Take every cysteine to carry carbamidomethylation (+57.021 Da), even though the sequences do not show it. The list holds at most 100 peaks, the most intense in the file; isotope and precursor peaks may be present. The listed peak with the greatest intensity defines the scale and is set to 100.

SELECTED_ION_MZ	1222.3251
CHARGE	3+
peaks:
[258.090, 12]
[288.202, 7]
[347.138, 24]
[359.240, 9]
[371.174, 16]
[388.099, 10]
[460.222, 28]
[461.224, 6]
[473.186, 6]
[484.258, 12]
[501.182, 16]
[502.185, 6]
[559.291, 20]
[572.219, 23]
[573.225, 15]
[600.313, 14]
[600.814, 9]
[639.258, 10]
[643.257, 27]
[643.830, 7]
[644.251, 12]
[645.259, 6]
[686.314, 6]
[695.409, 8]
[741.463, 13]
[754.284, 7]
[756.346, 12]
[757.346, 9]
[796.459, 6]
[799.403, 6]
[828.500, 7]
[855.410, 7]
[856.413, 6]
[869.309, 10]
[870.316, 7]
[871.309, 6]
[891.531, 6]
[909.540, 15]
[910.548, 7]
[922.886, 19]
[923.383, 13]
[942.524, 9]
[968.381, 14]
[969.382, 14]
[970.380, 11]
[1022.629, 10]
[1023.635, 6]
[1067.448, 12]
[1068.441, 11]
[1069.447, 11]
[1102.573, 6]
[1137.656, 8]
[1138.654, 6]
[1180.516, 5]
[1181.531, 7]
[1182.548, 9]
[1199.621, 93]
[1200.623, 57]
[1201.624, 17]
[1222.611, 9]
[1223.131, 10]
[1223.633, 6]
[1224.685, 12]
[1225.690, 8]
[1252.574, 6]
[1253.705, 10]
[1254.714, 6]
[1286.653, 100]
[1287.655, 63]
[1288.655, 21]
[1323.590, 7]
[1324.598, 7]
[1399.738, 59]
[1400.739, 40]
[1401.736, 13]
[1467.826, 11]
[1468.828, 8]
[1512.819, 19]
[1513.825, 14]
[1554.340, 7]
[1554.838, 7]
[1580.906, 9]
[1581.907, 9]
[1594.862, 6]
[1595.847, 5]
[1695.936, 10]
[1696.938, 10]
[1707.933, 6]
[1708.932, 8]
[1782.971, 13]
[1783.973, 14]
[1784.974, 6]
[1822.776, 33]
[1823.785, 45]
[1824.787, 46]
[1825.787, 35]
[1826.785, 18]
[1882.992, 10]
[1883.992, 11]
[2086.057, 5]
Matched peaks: 288.202 -> y2 +LR, 359.240 -> y3 +A, 741.463 -> y7, 828.500 -> y8 +S, 1102.573 -> y10 +CN, 1199.621 -> y11 +P, 600.313 -> y11 2+, 1286.653 -> y12 +S, 643.830 -> y12 2+, 1399.738 -> y13 +I, 1512.819 -> y14 +I, 1882.992 -> y17 +PCL, 347.138 -> b3 +SMQ, 460.222 -> b4 +I, 559.291 -> b5 +V, 1253.705 -> b11, 1467.826 -> b13 +TI, 1580.906 -> b14 +I, 1695.936 -> b15 +D, 1782.971 -> b16 +S, 1594.862 -> y29-NH3 2+, 1225.690 -> a11, 258.090 -> internal PC, 371.174 -> internal PCL, 484.258 -> internal PCLI, 695.409 -> internal PLDKQI, 461.224 -> b4 isotope, 600.814 -> y11 2+ isotope, 1200.623 -> y11 isotope, 1201.624 -> y11 2nd isotope, 1254.714 -> b11 isotope, 1287.655 -> y12 isotope, 1288.655 -> y12 2nd isotope, 1400.739 -> y13 isotope, 1401.736 -> y13 2nd isotope, 1468.828 -> b13 isotope, 1513.825 -> y14 isotope, 1581.907 -> b14 isotope, 1696.938 -> b15 isotope, 1783.973 -> b16 isotope, 1784.974 -> b16 2nd isotope, 1883.992 -> y17 isotope
Plausible peptides: {"SMQIVPLDKQITIIDSPCLIISPCNSPTALALR": "99%"}
Formula: C160H274N42O49S3
Precursor mass error: +3.6 ppm
From protein: Guanine nucleotide-binding protein-like 3 (Gnl3, Q8CI11)
Protein positions: 286-318
Residues whose order the peaks leave open: S1-Q3, P6-I11, T12-I13, P17-L19, C24-N25, P27-L30, L32-R33

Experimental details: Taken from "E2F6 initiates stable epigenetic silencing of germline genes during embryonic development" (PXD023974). The analysed material came from Mus musculus. Sample conditions: strain: E14TG2a embryonic stem cells; material: nuclear extract; genotype: 3xHA-E2F6 expressing; treatment: anti-HA immunoprecipitation. Spectrometer: Q Exactive Plus.